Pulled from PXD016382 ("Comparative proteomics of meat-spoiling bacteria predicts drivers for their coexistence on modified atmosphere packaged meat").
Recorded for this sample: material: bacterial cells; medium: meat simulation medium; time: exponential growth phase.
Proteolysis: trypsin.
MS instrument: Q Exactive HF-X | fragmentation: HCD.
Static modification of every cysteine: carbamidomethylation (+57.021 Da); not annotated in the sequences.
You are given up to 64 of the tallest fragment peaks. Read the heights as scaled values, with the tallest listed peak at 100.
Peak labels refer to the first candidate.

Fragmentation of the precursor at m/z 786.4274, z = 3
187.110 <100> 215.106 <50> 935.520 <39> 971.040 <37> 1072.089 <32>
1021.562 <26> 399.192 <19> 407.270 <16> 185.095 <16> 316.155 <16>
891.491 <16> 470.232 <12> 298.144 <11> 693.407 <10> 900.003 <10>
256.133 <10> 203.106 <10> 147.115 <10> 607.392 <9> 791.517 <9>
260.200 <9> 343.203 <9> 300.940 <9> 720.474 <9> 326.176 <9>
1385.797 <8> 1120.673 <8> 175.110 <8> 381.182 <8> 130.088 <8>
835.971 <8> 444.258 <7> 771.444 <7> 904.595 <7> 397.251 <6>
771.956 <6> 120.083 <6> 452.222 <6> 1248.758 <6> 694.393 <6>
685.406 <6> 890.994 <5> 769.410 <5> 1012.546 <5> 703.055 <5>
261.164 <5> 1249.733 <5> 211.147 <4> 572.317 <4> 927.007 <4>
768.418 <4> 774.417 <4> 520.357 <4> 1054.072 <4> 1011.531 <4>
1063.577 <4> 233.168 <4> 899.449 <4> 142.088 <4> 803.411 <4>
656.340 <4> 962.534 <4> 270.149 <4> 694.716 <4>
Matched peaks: 120.083 immonium F; 130.088 y1-NH3; 147.115 y1; 175.110 int. TT-CO; 185.095 int. TT-H2O; 187.110 a2; 203.106 int. TT; 215.106 b2; 233.168 int. IF-CO; 260.200 y2; 261.164 int. IF; 298.144 b3-H2O; 316.155 b3; 399.192 b4-H2O; 407.270 y3; 470.232 b5-H2O; 520.357 y4; 607.392 y5; 693.407 y12 2+; 720.474 y6; 771.444 y14 2+; 791.517 y7; 835.971 y15 2+; 890.994 y16-H2O 2+; 891.491 y16-NH3 2+; 900.003 y16 2+; 904.595 y8; 927.007 y17-NH3 2+; 935.520 y17 2+; 962.534 y18-NH3 2+; 971.040 y18 2+; 1021.562 y19 2+; 1063.577 y20-NH3 2+; 1072.089 y20 2+; 1120.673 y10; 1385.797 y12
Match: DVTTAAQEGVHQSELALSIFIK
Est. probability: 0.99
Also possible: none in contention
PTMs: none
Molecular formula: C104H169N27O35
Calculated monoisotopic mass: 2356.2274 Da
Bond coverage: 17 of 21
Taxon: Brochothrix thermosphacta
Order taken from the database: D1-V2, G9-V10, H11-Q12, S13-E14